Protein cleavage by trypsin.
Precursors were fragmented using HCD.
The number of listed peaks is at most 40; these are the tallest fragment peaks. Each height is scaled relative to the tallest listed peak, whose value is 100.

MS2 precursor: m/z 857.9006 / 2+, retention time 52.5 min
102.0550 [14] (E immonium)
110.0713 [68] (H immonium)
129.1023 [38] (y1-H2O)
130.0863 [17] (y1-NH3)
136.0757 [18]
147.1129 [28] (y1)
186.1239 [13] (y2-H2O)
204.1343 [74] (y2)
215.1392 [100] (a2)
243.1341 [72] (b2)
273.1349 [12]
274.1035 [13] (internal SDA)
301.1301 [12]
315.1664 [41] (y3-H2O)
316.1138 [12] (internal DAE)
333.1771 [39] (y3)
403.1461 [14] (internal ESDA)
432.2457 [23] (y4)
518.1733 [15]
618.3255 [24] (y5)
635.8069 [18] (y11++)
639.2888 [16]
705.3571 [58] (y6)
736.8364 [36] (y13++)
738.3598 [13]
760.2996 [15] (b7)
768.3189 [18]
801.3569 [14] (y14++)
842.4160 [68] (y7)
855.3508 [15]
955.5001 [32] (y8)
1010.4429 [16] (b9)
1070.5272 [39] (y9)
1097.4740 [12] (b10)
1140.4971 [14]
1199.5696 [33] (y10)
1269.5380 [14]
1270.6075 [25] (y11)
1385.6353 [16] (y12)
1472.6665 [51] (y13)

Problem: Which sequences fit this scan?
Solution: LESDAEDIHSWVEGK - 99%